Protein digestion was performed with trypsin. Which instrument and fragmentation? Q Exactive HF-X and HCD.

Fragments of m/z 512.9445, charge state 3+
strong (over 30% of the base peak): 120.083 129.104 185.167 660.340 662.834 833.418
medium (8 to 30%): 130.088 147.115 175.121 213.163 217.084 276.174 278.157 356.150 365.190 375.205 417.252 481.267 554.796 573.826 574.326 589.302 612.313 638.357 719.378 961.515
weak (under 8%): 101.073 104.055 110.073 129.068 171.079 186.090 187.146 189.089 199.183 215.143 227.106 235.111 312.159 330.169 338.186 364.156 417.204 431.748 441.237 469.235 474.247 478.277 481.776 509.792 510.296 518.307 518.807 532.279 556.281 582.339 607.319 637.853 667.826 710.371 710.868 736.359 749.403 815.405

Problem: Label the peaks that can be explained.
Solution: 147.115 = y1; 278.157 = y2; 365.190 = y3; 478.277 = y4; 607.319 = y5; 736.359 = y6; 833.418 = y7; 961.515 = y8; 554.796 = y9(2+); 612.313 = y10(2+); 662.834 = y11(2+); 719.378 = y12(2+); 213.163 = b2; 129.104 = y1-H2O; 130.088 = y1-NH3; 815.405 = y7-H2O; 710.371 = y12-H2O(2+); 710.868 = y12-NH3(2+); 185.167 = a2; 187.146 = internal LT-CO; 189.089 = internal TD-CO; 215.143 = internal LT; 217.084 = internal TD; 227.106 = internal PE; 276.174 = internal FK; 312.159 = internal LTD-H2O; 330.169 = internal LTD; 356.150 = internal PEE; 364.156 = internal TDF; 469.235 = internal PEEI; 104.055 = imm M; 120.083 = imm F

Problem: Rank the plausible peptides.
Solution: VLTDFKPEEISMK
Match probability: 99%
Probable second peptide in the scan: KPDLSAHLVGQQIAGDLER, charge 4, m/z 512.54; its peaks: 175.121 = y1; 417.252 = y3; 532.279 = y4; 589.302 = y5; 660.340 = y6; 749.403 = b7